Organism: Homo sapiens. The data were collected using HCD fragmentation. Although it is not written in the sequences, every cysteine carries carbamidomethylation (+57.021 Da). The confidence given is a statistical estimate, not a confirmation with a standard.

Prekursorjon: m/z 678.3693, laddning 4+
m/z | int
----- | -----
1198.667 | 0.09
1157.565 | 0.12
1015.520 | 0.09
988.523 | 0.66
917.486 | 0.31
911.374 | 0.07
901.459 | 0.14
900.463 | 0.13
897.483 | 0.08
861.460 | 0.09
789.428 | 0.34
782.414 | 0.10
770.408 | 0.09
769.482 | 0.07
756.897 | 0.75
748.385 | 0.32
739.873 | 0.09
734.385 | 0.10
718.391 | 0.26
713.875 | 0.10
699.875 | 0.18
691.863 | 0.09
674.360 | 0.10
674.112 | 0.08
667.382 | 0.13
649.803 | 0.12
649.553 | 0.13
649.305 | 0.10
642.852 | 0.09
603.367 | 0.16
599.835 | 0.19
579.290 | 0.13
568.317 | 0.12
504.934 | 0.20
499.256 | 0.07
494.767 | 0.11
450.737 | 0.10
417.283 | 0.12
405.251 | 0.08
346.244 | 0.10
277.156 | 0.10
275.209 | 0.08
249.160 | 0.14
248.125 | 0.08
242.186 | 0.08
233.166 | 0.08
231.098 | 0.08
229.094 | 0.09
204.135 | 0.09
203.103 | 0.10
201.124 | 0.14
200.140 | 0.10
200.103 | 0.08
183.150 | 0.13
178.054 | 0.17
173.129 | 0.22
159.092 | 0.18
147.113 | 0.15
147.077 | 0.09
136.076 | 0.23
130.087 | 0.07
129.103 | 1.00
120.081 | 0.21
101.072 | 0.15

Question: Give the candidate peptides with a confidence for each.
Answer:
* KYLYVDKNFINNPLAQADWAAKK - 99%

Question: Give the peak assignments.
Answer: y1 147.113, y2 275.209, y3 346.244, y4 417.283, y5 603.367, y6 718.391, y7 789.428, y8 917.486, y9 988.523, y9++ 494.767, y11 1198.667, y11++ 599.835, y13++ 713.875, y22+++ 861.460, b3 405.251, b4 568.317, b5 667.382, b6 782.414, b10++ 642.852, b11++ 699.875, b12++ 756.897, b12+++ 504.934, b15++ 897.483, y1-H2O 129.103, y1-NH3 130.087, y8-NH3 900.463, y8-NH3++ 450.737, b12-NH3++ 748.385, parent-NH3++++ 674.112, internal AQ 200.103, internal AK 200.140, internal NN 229.094, internal YL-CO 249.160, internal YL 277.156, immonium Q 101.072, immonium F 120.081, immonium Y 136.076, immonium W 159.092, parent-NH3++++ isotope 674.360, y8-NH3 isotope 901.459